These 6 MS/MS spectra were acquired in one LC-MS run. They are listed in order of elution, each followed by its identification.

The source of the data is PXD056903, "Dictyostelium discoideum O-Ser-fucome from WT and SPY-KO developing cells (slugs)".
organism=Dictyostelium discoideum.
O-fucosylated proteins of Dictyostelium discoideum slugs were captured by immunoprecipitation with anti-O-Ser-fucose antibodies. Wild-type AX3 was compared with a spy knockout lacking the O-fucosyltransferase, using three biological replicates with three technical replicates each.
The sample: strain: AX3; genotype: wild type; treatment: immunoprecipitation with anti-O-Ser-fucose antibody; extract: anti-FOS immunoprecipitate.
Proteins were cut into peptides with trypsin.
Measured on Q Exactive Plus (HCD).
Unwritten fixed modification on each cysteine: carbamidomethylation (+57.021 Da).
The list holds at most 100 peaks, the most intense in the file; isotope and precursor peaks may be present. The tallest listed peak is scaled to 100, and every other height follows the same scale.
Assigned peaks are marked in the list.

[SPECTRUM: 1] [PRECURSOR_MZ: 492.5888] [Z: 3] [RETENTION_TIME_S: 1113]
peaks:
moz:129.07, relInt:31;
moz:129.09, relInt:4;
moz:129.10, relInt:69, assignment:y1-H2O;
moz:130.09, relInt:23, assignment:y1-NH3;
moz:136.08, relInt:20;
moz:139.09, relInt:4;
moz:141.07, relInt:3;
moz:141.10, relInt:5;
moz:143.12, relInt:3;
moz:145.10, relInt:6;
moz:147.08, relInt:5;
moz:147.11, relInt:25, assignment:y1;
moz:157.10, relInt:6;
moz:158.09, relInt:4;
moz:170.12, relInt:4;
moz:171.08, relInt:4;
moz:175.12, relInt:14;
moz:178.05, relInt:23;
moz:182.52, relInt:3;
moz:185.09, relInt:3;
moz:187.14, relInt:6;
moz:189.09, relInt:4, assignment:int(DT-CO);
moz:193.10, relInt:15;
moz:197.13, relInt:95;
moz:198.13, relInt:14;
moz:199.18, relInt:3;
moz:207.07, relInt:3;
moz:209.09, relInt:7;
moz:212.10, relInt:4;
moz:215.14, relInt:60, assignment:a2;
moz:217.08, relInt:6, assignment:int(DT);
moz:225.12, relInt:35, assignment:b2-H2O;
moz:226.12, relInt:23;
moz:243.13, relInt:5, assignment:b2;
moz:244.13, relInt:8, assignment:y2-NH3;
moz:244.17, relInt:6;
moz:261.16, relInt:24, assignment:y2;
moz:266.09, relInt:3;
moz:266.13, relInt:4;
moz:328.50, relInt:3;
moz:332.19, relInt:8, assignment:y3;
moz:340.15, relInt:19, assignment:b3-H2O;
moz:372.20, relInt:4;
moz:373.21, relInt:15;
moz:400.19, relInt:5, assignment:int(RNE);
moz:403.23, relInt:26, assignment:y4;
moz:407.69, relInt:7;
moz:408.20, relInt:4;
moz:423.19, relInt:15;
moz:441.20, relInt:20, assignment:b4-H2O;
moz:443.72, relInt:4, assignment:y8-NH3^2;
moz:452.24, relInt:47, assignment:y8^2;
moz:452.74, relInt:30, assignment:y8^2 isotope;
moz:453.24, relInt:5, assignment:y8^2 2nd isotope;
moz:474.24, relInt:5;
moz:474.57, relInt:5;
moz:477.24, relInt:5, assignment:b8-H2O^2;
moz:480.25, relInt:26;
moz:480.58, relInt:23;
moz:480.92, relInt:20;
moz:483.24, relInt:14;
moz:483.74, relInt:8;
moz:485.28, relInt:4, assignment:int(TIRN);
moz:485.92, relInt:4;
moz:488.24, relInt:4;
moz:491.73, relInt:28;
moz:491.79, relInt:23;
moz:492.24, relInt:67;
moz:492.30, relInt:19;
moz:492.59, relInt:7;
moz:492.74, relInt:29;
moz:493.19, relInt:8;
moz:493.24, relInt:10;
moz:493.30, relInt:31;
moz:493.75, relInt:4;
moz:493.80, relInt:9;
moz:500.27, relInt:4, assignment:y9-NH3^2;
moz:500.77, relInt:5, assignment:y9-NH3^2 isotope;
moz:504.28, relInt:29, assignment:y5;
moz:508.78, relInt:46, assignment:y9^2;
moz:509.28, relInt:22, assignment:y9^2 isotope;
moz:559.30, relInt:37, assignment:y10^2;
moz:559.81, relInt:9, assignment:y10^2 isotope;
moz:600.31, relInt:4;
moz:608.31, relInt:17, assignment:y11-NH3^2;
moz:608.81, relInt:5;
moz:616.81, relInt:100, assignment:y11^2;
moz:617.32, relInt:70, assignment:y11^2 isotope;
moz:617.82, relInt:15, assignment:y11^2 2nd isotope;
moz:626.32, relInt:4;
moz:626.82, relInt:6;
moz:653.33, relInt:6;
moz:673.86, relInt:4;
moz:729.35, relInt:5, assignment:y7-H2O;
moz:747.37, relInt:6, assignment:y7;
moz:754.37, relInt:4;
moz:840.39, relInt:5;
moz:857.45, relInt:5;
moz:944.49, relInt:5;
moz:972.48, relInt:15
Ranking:
1. EIDTIRNETAANK selected as M+1	confident, 99%
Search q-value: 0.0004
Organism: Dictyostelium discoideum
Precursor neutral mass: 1474.745 Da (M+1 peak)
Order not fixed by the main ion series: E1-I2, N7-E8

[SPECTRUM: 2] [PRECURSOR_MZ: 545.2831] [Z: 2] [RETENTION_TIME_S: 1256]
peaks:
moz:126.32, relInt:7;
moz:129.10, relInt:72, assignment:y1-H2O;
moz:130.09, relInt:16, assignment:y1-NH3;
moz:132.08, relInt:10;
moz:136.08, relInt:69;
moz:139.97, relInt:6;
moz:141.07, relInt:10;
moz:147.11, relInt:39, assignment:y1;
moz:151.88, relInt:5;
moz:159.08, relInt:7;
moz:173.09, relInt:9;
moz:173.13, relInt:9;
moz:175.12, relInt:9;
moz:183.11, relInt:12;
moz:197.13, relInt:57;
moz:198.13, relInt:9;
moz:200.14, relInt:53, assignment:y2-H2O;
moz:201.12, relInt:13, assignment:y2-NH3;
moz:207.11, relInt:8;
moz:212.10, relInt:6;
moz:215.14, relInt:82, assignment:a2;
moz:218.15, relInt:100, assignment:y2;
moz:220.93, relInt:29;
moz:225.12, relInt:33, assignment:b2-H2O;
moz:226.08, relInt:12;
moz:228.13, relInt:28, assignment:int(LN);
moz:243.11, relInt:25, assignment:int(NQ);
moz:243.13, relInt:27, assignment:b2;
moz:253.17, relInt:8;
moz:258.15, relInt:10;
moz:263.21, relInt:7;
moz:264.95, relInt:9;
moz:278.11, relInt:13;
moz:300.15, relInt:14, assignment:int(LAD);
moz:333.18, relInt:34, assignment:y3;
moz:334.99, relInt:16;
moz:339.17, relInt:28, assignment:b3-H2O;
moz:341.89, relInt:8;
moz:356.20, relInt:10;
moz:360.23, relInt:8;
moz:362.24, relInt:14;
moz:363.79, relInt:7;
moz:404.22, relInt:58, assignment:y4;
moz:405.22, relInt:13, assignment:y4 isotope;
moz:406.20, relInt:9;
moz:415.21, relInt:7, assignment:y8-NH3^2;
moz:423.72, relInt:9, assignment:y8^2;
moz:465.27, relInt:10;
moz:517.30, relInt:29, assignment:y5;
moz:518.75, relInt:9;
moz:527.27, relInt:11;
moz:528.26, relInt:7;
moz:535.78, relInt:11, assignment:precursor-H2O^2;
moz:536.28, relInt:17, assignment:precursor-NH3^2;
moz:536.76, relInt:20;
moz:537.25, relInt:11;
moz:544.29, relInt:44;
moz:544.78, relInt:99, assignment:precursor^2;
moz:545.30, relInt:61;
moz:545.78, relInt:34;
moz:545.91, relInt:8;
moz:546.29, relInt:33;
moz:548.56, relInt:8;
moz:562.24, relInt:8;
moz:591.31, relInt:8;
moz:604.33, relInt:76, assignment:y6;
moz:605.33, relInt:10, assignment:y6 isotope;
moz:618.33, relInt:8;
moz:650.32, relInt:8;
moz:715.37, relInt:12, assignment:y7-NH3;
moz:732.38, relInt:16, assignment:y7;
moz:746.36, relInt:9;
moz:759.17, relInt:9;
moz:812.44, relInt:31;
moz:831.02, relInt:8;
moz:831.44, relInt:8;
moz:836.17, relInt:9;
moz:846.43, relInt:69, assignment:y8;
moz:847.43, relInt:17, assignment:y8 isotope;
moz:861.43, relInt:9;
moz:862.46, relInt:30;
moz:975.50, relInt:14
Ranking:
1. ELNQSLADAK selected as M+1	confident, 99%
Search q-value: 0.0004
Organism: Dictyostelium discoideum
Precursor neutral mass: 1088.552 Da (M+1 peak)
Order not fixed by the main ion series: E1-L2

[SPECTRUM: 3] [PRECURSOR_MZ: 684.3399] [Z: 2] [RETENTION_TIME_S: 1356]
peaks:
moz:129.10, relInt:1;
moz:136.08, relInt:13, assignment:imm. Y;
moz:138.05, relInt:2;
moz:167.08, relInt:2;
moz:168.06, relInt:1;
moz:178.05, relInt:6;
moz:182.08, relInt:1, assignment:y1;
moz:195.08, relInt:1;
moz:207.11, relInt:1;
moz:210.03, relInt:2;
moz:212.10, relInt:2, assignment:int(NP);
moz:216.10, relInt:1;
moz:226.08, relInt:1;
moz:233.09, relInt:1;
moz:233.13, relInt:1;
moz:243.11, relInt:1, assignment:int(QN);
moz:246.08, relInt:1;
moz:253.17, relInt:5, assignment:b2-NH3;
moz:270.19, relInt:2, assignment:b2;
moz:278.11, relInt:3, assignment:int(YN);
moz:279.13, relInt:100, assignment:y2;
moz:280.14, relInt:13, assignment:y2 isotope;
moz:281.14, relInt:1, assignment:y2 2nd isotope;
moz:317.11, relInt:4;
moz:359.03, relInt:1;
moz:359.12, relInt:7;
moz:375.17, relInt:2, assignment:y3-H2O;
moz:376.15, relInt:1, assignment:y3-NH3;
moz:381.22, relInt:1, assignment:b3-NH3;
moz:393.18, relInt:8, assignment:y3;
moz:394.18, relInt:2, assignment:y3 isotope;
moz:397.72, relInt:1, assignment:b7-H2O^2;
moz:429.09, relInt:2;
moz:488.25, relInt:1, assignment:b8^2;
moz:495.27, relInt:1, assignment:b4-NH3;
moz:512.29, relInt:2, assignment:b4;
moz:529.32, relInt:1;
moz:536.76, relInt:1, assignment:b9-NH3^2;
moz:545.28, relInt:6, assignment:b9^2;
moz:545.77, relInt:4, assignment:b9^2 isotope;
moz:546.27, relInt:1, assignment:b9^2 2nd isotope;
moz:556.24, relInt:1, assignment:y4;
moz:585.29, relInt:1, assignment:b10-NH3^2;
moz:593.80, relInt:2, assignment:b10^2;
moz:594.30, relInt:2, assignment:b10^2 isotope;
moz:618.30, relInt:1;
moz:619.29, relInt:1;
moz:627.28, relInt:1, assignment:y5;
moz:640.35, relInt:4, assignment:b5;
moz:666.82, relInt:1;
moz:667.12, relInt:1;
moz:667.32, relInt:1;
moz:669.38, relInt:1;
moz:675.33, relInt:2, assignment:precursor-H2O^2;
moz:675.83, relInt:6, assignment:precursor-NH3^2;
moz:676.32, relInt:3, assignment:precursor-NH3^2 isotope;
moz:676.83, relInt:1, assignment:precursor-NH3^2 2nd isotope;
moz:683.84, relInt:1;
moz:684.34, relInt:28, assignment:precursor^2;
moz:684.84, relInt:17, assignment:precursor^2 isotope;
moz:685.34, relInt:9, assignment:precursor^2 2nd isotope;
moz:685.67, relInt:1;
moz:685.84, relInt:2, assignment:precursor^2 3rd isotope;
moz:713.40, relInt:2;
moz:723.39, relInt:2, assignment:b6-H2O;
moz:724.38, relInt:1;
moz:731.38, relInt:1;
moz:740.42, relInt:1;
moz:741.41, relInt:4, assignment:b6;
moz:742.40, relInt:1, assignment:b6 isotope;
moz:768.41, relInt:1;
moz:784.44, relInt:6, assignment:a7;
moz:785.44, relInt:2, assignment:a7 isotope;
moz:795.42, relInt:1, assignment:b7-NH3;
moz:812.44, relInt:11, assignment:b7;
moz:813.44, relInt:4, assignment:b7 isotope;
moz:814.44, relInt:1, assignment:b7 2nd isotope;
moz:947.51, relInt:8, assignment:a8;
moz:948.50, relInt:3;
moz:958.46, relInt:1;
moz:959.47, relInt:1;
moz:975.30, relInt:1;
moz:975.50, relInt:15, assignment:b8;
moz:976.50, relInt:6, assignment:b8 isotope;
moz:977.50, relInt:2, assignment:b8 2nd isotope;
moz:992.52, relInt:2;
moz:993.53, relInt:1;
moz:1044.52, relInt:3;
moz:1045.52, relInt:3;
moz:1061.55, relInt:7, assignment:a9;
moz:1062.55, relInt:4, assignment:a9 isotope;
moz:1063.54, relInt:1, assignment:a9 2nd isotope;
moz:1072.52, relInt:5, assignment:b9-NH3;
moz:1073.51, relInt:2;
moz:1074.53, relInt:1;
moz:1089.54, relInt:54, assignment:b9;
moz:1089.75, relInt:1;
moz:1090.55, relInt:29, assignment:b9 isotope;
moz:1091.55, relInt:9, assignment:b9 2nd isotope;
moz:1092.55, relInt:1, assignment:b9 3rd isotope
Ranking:
1. IRQNQTAYNPY	confident, 99%
Mass error: +1.7 ppm
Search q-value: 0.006
Organism: Dictyostelium discoideum
Precursor neutral mass: 1366.665 Da
Cleavage: one end was not made by the enzyme
Order not fixed by the main ion series: I1-R2, Q3-N4

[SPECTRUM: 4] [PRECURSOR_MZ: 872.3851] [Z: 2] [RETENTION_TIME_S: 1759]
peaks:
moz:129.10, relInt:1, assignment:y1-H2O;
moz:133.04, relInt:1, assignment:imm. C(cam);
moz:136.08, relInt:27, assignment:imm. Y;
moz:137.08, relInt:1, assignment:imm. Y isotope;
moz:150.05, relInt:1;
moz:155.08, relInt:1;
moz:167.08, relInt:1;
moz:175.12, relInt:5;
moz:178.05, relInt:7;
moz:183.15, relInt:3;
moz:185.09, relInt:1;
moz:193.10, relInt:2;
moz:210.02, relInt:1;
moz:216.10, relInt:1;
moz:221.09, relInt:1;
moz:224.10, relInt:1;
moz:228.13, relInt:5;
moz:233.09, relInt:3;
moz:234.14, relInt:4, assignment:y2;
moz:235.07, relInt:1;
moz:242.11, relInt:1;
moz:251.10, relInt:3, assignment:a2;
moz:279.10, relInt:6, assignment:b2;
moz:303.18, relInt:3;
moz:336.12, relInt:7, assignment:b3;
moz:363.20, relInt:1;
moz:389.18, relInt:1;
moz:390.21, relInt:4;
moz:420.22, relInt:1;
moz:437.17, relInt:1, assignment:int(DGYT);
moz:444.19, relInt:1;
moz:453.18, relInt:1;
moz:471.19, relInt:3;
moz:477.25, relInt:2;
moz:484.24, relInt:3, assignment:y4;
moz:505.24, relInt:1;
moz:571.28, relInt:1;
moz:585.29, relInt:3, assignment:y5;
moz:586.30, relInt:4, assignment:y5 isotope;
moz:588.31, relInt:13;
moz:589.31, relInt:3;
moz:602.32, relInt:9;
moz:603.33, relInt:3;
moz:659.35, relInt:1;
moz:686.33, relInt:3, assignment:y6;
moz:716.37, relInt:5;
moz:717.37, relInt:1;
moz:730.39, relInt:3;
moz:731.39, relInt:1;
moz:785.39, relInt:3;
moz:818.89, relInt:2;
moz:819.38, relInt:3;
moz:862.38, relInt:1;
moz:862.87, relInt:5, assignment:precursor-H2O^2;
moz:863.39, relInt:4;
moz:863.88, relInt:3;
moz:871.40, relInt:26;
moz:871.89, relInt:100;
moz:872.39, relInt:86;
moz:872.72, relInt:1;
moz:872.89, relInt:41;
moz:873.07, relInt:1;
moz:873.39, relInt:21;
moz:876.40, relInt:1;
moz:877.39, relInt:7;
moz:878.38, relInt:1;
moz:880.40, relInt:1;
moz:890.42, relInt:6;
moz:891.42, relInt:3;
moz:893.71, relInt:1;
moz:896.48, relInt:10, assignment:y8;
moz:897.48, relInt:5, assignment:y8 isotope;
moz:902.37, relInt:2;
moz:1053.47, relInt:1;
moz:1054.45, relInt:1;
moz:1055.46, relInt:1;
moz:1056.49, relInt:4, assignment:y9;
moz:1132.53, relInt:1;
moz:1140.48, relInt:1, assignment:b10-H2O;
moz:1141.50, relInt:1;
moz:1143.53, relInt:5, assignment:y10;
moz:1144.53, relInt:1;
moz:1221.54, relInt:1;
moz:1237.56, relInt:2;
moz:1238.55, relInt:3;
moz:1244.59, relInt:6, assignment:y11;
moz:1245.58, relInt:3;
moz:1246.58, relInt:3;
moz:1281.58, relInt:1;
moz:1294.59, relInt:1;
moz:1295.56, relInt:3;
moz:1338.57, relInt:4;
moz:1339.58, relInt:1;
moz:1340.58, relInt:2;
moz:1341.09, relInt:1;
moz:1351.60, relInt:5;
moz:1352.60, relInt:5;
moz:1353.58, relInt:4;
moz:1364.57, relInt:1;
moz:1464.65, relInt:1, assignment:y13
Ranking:
1. YDGYTSCPITTSYSK selected as M+1	confident, 99%
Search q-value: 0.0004
Organism: Dictyostelium discoideum
Precursor neutral mass: 1742.756 Da (M+1 peak)
Order not fixed by the main ion series: Y1-D2, P8-I9, S12-Y13, S14-K15

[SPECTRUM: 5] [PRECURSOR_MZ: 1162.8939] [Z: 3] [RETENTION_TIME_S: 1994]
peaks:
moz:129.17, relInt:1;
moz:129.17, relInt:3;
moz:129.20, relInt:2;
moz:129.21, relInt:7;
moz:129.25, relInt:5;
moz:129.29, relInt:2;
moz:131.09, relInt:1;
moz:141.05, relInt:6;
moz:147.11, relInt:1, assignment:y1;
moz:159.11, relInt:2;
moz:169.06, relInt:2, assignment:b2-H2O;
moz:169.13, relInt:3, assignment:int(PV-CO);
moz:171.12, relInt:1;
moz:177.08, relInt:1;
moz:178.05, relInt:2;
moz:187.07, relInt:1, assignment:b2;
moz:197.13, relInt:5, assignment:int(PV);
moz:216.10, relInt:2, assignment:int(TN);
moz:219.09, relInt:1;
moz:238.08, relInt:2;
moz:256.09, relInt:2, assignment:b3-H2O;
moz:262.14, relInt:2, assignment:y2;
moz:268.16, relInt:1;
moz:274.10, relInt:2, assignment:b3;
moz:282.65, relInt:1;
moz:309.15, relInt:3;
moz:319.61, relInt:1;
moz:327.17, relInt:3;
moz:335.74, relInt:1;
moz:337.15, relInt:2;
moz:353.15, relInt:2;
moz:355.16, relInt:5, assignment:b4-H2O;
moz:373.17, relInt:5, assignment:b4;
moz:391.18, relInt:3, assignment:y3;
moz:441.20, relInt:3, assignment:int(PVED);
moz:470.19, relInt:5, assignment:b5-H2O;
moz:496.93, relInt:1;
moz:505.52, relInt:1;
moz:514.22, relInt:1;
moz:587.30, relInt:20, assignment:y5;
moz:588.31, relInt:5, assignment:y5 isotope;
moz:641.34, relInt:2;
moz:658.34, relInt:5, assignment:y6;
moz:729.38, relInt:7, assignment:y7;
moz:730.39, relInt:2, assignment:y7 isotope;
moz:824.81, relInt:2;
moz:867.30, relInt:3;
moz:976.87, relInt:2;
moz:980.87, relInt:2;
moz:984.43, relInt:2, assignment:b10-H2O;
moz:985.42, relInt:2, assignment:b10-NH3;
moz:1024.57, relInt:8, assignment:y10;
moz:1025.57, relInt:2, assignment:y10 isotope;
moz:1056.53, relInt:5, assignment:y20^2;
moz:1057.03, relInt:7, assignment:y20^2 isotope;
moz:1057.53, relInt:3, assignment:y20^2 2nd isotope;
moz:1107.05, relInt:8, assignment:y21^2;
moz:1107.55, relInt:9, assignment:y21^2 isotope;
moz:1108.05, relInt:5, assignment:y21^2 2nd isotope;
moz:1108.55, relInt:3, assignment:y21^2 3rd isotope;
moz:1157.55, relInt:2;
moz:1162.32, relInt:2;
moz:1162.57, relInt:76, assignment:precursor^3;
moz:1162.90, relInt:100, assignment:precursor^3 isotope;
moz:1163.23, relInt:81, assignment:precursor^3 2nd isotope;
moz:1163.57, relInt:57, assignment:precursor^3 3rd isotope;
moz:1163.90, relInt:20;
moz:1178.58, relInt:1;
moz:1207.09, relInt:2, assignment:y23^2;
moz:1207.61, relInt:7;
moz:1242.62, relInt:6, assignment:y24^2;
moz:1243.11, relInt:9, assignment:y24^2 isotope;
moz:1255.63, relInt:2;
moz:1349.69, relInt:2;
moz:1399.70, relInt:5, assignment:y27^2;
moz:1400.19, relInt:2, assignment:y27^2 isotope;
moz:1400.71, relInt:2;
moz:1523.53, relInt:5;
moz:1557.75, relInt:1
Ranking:
1. EGSVDAETNVATVTPTEGEKESTEPVVAAPVEDK selected as M+1	probable, 90%
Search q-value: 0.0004
Organism: Dictyostelium discoideum
Precursor neutral mass: 3485.660 Da (M+1 peak)
Order not fixed by the main ion series: E1-G2, D5-E7, T8-V10, T12-V13, P15-E24, P25-V27, P30-V31

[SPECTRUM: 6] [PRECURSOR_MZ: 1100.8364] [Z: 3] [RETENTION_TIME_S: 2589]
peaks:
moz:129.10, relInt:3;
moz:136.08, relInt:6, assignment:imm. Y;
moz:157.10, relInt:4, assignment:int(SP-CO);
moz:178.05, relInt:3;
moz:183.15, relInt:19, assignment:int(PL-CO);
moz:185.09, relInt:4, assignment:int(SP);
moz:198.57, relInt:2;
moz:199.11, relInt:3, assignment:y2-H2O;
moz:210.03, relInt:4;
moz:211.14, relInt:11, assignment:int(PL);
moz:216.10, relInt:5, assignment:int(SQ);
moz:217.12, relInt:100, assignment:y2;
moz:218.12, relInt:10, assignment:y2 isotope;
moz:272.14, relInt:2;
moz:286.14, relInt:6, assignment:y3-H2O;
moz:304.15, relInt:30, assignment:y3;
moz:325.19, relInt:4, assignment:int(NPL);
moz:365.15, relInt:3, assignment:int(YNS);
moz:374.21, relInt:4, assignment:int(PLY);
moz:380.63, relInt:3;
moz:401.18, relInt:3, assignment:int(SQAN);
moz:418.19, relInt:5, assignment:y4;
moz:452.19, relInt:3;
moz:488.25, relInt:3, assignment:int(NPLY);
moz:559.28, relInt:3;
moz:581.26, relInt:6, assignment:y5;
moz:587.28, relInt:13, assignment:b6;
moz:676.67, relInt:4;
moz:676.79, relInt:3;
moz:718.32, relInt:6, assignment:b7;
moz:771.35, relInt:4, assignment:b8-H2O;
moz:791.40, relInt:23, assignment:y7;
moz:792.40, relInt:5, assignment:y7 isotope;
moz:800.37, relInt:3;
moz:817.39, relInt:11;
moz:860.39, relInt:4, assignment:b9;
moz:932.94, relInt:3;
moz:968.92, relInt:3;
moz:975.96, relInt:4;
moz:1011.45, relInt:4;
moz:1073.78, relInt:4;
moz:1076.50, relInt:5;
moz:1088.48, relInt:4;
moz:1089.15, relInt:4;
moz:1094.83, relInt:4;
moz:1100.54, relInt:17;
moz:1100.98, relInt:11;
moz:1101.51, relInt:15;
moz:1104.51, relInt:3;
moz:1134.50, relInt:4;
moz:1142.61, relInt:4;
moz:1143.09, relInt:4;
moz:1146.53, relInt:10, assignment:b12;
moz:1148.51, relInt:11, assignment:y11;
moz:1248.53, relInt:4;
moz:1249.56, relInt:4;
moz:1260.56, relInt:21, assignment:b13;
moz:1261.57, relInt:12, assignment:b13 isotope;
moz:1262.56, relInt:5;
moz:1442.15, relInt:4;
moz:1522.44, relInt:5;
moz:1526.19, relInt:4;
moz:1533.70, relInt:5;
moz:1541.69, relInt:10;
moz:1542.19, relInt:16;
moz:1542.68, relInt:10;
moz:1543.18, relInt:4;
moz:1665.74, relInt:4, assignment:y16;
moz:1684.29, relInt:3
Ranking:
1. TSQGNVMAASQANPLYTQSSNGGENPLYNSPT selected as M+2	probable, 90%
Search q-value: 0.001
Organism: Dictyostelium discoideum
Precursor neutral mass: 3299.487 Da (M+2 peak)
Order not fixed by the main ion series: T1-V6, S10-A12, P14-Y16, T17-N21, G22-N25, P26-L27, P31-T32